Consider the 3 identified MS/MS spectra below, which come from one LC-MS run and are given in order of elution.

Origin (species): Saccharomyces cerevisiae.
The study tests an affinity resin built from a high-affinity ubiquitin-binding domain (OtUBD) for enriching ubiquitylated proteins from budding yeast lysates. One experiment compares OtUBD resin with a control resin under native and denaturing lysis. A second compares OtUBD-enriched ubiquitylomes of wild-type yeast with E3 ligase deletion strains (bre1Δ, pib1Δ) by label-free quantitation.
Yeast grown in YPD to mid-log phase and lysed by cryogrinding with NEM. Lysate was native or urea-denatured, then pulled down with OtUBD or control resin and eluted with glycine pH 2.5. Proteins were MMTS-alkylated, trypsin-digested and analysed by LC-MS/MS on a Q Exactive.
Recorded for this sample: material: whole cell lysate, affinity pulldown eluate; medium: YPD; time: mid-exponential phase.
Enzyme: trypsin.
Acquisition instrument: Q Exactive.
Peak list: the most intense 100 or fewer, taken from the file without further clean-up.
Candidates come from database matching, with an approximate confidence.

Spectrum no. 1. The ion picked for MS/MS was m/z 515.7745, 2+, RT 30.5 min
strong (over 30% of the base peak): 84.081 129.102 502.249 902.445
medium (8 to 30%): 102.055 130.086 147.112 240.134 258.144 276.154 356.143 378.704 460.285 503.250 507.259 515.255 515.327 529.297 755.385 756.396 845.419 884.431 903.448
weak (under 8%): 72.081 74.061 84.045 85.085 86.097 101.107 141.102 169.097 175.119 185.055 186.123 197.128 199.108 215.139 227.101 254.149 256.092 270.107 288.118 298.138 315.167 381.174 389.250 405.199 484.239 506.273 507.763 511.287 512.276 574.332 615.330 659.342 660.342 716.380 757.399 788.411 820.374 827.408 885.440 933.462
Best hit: KGETLPEEK (0.99)
Monoisotopic mass: 1029.5342 Da
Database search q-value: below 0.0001
Neutral mass: 1029.534 Da
Fragment annotation:
147.112: y1
276.154: y2
405.199: y3
502.249: y4
615.330: y5
716.380: y6
845.419: y7
902.445: y8
186.123: b2
315.167: b3
529.297: b5
755.385: b7
884.431: b8
129.102: y1-H2O
130.086: y1-NH3
258.144: y2-H2O
484.239: y4-H2O
827.408: y7-H2O
169.097: b2-NH3
298.138: b3-NH3
511.287: b5-H2O
512.276: b5-NH3
101.107: a1
507.259: precursor-NH3^2
197.128: int(TL-H2O)
199.108: int(PE-CO)
215.139: int(TL)
227.101: int(PE)
270.107: int(GET-H2O)
288.118: int(GET)
356.143: int(PEE)
74.061: T immonium
84.045: E-H2O immonium
84.081: K-NH3 immonium
86.097: L/I immonium
102.055: E immonium
85.085: K-NH3 immonium M+1
503.250: y4 M+1
507.763: precursor-NH3^2 M+1
885.440: b8 M+1
903.448: y8 M+1

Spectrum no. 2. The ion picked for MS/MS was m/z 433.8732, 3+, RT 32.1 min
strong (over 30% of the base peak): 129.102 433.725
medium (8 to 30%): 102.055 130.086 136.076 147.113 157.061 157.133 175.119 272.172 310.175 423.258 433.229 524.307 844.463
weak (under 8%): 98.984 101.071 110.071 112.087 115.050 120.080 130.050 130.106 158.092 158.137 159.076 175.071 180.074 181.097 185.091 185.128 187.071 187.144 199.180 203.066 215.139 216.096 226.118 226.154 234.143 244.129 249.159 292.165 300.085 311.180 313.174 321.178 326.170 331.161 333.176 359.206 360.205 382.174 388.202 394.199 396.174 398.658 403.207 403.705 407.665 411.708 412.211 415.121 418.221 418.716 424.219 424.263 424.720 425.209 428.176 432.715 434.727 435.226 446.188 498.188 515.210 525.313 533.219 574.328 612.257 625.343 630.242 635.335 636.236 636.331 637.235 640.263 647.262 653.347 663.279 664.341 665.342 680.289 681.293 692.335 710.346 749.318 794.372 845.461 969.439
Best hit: SDKDSNETLYK (0.99)
Monoisotopic mass: 1298.5990 Da
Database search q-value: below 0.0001
Neutral mass: 1298.598 Da
Fragment annotation:
147.113: y1
310.175: y2
423.258: y3
524.307: y4
653.347: y5
203.066: b2
331.161: b3
446.188: b4
533.219: b5
647.262: b6
129.102: y1-H2O
130.086: y1-NH3
292.165: y2-H2O
635.335: y5-H2O
428.176: b4-H2O
515.210: b5-H2O
630.242: b6-NH3
175.071: a2
102.055: E immonium
136.076: Y immonium
130.106: y1-H2O M+1
311.180: y2 M+1
424.263: y3 M+1
525.313: y4 M+1

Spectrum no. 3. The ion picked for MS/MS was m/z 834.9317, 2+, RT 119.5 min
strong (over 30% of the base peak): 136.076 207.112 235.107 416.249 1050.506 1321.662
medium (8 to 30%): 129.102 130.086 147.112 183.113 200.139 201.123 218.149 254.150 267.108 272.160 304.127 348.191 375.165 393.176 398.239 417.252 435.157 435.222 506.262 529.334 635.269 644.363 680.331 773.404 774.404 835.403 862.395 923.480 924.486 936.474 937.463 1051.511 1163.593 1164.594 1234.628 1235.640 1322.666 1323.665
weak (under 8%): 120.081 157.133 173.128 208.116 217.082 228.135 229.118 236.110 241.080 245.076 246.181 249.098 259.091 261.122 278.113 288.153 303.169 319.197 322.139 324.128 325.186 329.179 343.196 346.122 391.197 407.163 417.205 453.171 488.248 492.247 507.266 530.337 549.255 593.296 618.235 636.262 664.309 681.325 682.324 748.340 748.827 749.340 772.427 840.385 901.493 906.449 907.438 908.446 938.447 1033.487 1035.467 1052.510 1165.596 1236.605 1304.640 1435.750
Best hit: YAISALNYEDLPTAK (0.99)
Monoisotopic mass: 1667.8407 Da
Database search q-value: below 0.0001
Neutral mass: 1667.849 Da
Fragment annotation:
147.112: y1
218.149: y2
319.197: y3
416.249: y4
529.334: y5
644.363: y6
773.404: y7
936.474: y8
1050.506: y9
1163.593: y10
1234.628: y11
1321.662: y12
235.107: b2
348.191: b3
435.222: b4
506.262: b5
129.102: y1-H2O
130.086: y1-NH3
200.139: y2-H2O
201.123: y2-NH3
398.239: y4-H2O
1033.487: y9-NH3
1304.640: y12-NH3
488.248: b5-H2O
207.112: a2
217.082: int(ED-CO)
228.135: int(LN)
229.118: int(DL)
245.076: int(ED)
254.150: int(AIS-H2O)
272.160: int(AIS)
278.113: int(NY)
343.196: int(AISA)
391.197: int(LNY)
136.076: Y immonium
208.116: a2 M+1
236.110: b2 M+1
417.252: y4 M+1
507.266: b5 M+1
530.337: y5 M+1
774.404: y7 M+1
1051.511: y9 M+1
1052.510: y9 M+2
1164.594: y10 M+1
1165.596: y10 M+2
1235.640: y11 M+1
1322.666: y12 M+1
1323.665: y12 M+2